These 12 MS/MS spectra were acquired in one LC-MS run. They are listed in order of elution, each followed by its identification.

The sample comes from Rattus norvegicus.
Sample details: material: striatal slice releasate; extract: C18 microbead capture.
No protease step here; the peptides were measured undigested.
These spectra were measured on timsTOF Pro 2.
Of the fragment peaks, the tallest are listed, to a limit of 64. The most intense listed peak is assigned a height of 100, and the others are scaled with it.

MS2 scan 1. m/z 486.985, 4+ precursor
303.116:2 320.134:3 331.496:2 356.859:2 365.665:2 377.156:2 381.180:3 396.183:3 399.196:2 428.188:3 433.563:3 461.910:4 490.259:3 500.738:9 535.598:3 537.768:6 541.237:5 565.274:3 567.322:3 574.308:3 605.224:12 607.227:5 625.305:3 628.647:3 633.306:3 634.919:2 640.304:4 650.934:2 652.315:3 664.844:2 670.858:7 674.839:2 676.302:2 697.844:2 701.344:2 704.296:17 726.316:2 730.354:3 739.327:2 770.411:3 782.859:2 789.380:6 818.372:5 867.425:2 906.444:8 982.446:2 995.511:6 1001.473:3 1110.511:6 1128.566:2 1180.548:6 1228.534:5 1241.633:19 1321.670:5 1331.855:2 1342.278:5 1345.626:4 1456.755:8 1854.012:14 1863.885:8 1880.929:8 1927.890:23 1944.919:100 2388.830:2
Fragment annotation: 1944.919: parent, 1241.633: y10, 704.296: b6, 605.224: b5, 500.738: y8(2+), 906.444: b15(2+), 670.858: y11(2+), 1110.511: y9-18, 537.768: b9(2+), 541.237: b5-64, 640.304: b6-64, 381.180: y3-18, 320.134: y5-17(2+), 399.196: y3, 1128.566: y9, 982.446: y8-18, 676.302: a6, 303.116: b5(2+)
Shortlist:
- M(ox)RDGEVIKESKQEHKD 90%
Modified residues: oxidation on M1
Share of listed intensity explained: 53%
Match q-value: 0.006
Taxon: Rattus norvegicus

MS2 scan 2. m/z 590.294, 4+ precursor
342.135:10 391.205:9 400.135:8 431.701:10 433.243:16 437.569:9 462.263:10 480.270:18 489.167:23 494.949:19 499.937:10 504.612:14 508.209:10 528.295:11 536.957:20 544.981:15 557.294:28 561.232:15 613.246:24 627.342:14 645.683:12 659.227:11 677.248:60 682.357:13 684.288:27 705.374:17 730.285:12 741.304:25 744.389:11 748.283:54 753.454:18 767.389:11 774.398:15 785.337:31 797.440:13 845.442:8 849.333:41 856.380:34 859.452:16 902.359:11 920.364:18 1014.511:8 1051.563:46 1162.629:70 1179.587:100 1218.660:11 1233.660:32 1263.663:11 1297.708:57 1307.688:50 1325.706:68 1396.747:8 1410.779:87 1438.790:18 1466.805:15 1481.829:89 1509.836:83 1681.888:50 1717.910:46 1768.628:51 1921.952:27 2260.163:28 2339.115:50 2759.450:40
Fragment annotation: 1179.587: parent(2+), 1481.829: a13, 1410.779: a12, 1509.836: b13, 1162.629: b10, 1325.706: b11, 677.248: y6, 1297.708: a11, 748.283: y7, 1681.888: b15, 1307.688: b11-18, 849.333: y8, 856.380: y9-64, 785.337: y8-64, 684.288: y7-64, 613.246: y6-64, 489.167: y4, 753.454: b6, 480.270: b12(3+), 920.364: y9, 1438.790: b12, 797.440: b14-17(2+), 730.285: y7-18, 659.227: y6-18, 902.359: y9-18, 508.209: y10-18(2+), 342.135: y3
Shortlist:
- KRPSQRHGSKYLATASTM(ox)DHA 90%
Modified residues: oxidation on M18
Share of listed intensity explained: 61%
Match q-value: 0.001
Taxon: Rattus norvegicus

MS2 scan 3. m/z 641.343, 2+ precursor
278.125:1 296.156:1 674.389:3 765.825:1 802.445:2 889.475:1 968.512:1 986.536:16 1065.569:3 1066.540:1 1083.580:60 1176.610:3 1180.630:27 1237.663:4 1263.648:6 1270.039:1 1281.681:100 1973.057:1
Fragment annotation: 1281.681: parent, 1083.580: y11, 1180.630: y12, 986.536: y10, 1065.569: y11-18, 674.389: y7, 802.445: y8, 296.156: b3, 889.475: y9, 968.512: y10-18
Shortlist:
- TPPPSQGKGRGLS 99%
Modified residues: none
Share of listed intensity explained: 92%
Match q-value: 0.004
Taxon: Rattus norvegicus

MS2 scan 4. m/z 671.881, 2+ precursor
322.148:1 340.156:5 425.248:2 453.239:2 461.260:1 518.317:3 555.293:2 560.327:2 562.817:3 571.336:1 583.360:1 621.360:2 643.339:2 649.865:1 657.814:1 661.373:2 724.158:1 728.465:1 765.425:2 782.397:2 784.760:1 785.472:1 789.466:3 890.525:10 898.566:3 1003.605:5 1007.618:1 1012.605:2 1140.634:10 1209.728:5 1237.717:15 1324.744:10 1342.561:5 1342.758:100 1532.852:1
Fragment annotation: 1342.758: parent, 1237.717: b12, 890.525: y9, 1140.634: y11, 340.156: b3, 1209.728: a12, 1003.605: y10, 789.466: y8, 562.817: b11(2+), 621.360: y12(2+), 425.248: a4, 560.327: y6, 661.373: y7, 453.239: b4, 765.425: b7-18, 322.148: b3-18, 461.260: y5
Shortlist:
- TTHITKTVKGGIS 99%
Modified residues: none
Share of listed intensity explained: 81%
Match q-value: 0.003

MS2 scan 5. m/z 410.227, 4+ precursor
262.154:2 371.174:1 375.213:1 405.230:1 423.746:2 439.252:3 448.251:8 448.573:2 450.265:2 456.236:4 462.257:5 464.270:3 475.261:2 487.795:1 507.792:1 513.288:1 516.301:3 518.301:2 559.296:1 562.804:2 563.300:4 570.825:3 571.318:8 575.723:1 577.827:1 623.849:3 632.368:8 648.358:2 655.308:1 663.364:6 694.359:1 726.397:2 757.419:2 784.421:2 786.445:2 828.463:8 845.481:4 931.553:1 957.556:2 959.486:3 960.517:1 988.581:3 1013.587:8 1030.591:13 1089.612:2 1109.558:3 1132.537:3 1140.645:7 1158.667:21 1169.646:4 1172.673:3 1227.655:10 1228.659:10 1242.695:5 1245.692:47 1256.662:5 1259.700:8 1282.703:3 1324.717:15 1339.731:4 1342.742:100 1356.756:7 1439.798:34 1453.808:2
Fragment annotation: 1342.742: y13, 1245.692: y12, 1439.798: y14, 1158.667: y11, 1324.717: y13-18, 1030.591: y10, 1228.659: y12-17, 1227.655: y12-18, 828.463: y8-17, 448.251: y13(3+), 632.368: y6, 571.318: y11-17(2+), 1013.587: y10-17, 1140.645: y11-18, 663.364: y13-17(2+), 462.257: y4, 845.481: y8, 570.825: y11-18(2+), 262.154: y2
Shortlist:
- TPPPSQGKGRGLSLSR 99%
Modified residues: none
Share of listed intensity explained: 73%
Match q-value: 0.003
Taxon: Rattus norvegicus

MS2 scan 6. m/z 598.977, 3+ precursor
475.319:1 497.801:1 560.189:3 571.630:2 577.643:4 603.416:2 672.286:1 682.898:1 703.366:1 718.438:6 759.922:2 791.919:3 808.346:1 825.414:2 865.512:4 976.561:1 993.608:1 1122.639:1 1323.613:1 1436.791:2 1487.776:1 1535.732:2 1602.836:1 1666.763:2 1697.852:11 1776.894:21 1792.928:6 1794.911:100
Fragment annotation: 1794.911: parent, 1697.852: y14, 718.438: y6, 577.643: parent-64(3+), 865.512: y7, 791.919: y13(2+), 560.189: b5, 1535.732: b13, 759.922: y13-64(2+), 603.416: y5, 682.898: y11(2+), 993.608: y8, 976.561: y8-17, 475.319: y4, 1122.639: y9
Shortlist:
- PDM(ox)AEIEKFDKSKLK 99%
Modified residues: oxidation on M3
Share of listed intensity explained: 76%
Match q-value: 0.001
Taxon: Rattus norvegicus

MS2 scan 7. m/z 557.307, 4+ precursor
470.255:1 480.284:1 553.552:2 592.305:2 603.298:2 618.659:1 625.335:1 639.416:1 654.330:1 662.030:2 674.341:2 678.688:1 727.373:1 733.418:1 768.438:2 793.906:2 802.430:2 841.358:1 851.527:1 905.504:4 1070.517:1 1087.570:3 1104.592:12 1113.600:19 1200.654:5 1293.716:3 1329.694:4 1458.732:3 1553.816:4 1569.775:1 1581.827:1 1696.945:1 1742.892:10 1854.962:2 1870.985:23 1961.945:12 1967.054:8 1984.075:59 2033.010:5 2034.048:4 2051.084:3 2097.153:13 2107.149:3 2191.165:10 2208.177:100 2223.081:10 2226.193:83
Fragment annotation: 2226.193: parent, 1984.075: y16, 1870.985: y15, 1113.600: parent(2+), 2097.153: y17, 1742.892: y14, 1967.054: y16-17, 1200.654: y10, 1329.694: y11, 1087.570: y9, 1458.732: y12, 674.341: y6, 662.030: y16(3+), 603.298: y5, 802.430: y7, 793.906: y13(2+), 1569.775: y13-17
Shortlist:
- ELLKRQEELERKAAELDR 99%
Modified residues: none
Share of listed intensity explained: 56%
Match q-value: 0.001
Taxon: Rattus norvegicus

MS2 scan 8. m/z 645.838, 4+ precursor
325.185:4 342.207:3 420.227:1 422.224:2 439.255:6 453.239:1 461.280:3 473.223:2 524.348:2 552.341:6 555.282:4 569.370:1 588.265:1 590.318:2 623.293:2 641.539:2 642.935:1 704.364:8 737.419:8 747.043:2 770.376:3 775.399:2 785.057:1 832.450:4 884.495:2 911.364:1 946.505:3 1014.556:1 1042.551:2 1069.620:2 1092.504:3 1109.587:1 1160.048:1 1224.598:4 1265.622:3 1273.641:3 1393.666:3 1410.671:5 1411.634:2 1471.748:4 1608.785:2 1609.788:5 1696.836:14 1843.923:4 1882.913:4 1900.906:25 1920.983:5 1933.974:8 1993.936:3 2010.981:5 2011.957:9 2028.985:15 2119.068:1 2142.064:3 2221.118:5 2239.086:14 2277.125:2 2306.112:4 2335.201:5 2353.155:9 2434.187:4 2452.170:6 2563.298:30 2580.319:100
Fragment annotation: 2580.319: parent, 1900.906: y15, 2028.985: y16, 1696.836: y13, 2239.086: y18, 2011.957: y16-17, 2353.155: y19, 704.364: y5, 737.419: b7, 2452.170: y20, 439.255: b4, 552.341: b5, 1609.788: y12, 2010.981: y16-18, 2221.118: y18-18, 2335.201: y19-18, 1410.671: y10, 1471.748: b13, 832.450: y6, 1843.923: y14, 2434.187: b20, 555.282: y8(2+), 325.185: b3-17, 1882.913: y15-18, 2306.112: b19, 1224.598: y9, 342.207: b3, 1092.504: y8-17, 2142.064: y17, 1393.666: y10-17, 946.505: y7, 461.280: y3, 590.318: y4, 524.348: a5, 884.495: b8, 1042.551: b10, 747.043: y18(3+), 422.224: b4-17, 1014.556: a10, 1109.587: y8, 453.239: internal-NPIQ, 785.057: y19(3+)
Shortlist:
- KVNPIQGFSAKWDYNKNEWKK 99%
Modified residues: none
Share of listed intensity explained: 80%
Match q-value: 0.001

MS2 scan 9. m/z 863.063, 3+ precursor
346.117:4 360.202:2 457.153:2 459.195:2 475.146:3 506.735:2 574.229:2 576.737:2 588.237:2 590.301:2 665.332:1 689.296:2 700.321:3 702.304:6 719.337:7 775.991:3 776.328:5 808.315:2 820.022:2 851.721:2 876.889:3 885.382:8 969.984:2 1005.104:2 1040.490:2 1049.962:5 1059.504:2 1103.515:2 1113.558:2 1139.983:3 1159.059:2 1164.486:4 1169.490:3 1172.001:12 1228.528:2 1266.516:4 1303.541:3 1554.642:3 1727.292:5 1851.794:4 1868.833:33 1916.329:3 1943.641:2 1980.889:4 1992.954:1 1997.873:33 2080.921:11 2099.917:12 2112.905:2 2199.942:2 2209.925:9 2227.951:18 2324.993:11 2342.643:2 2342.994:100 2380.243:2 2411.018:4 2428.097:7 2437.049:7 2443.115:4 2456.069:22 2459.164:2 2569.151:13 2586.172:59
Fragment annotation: 2342.994: b20, 1868.833: b16, 1997.873: b17, 2456.069: b21, 2227.951: b19, 1172.001: b20(2+), 2324.993: b20-18, 2080.921: b18-18, 2209.925: b19-18, 885.382: b15(2+), 719.337: y6, 2428.097: a21, 1049.962: b18(2+), 1980.889: b17-17, 1851.794: b16-17, 346.117: internal-TED, 1266.516: b11-18, 1554.642: b13, 1169.490: b10, 876.889: b15-17(2+), 1228.528: b21(2+), 590.301: y5, 2459.164: y21, 360.202: y3, 1040.490: b9, 2199.942: a19, 576.737: b10-17(2+), 665.332: b6
Shortlist:
- QTKGSYM(ox)EVEDNRSQVETEDLI 99%
Modified residues: oxidation on M7
Share of listed intensity explained: 65%
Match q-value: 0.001
Taxon: Rattus norvegicus

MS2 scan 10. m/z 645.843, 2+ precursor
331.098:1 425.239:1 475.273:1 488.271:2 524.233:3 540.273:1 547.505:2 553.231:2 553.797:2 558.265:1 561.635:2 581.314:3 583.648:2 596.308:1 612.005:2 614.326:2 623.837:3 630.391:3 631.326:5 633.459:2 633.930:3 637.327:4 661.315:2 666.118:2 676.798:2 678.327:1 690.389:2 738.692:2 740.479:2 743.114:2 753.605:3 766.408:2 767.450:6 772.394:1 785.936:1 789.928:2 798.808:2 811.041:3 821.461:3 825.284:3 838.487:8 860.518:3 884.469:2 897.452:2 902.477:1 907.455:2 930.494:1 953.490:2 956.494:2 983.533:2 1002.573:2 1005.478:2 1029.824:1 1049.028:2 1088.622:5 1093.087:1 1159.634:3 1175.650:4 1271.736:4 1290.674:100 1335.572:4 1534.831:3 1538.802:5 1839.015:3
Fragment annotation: 1290.674: parent, 838.487: y7, 767.450: y6, 1088.622: y9, 637.327: parent-17(2+), 524.233: b5, 630.391: y5, 821.461: y7-17, 661.315: b6, 488.271: y8(2+), 884.469: b8-18, 902.477: b8
Shortlist:
- SDLHAHKLRVD 99%
Modified residues: none
Share of listed intensity explained: 55%
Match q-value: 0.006

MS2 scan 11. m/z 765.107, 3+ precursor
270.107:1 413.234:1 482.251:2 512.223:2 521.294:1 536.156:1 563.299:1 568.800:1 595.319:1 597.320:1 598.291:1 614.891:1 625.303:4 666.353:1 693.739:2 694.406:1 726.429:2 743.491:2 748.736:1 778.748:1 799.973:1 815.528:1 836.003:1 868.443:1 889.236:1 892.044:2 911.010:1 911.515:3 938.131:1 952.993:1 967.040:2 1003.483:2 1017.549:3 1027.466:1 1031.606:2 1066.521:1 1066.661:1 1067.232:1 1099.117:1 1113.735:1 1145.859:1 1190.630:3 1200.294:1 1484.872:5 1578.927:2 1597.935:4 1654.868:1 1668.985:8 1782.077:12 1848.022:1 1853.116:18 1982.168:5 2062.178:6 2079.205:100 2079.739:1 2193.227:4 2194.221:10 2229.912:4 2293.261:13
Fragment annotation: 2079.205: y19, 1853.116: y17, 1782.077: y16, 2194.221: y20, 1668.985: y15, 2062.178: y19-17, 1982.168: y18, 1484.872: y13, 625.303: b6, 1597.935: y14, 1017.549: b19(2+), 512.223: b5, 482.251: internal-PEALA, 1031.606: y19-17(2+), 693.739: y19(3+), 1066.521: b10, 1113.735: y10, 597.320: a6, 815.528: y7
Shortlist:
- VDPEALAIEQNLGKALKKDLK 99%
Modified residues: none
Share of listed intensity explained: 72%
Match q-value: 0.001
Taxon: Rattus norvegicus

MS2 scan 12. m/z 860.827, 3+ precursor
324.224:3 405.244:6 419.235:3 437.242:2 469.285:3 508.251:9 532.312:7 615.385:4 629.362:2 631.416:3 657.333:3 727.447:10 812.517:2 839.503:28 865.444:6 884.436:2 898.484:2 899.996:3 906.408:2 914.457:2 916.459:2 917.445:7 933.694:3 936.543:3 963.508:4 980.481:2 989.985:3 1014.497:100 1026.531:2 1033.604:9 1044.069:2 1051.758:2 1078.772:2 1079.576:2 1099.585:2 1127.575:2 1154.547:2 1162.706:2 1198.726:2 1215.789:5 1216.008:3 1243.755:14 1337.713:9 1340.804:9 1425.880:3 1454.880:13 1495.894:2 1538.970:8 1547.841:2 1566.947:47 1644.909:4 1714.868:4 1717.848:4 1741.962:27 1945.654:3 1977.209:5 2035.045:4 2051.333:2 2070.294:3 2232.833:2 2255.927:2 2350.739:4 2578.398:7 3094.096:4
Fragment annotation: 1014.497: y9, 1566.947: b15, 839.503: b8, 1741.962: y16, 1243.755: b12, 727.447: b14(2+), 1340.804: b13, 1337.713: y12, 1033.604: b10, 1538.970: a15, 917.445: y8, 532.312: b5, 405.244: internal-PPIP, 615.385: internal-PIPPPL, 1644.909: y15, 419.235: b4, 324.224: internal-LPL, 657.333: y6, 936.543: b9, 631.416: internal-PPLPLL, 1127.575: y10, 629.362: b6, 437.242: y4, 1547.841: y14
Shortlist:
- APLHLPPIPPPLPLLPPYGYPALH 99%
Modified residues: none
Share of listed intensity explained: 70%
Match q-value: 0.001
Taxon: Rattus norvegicus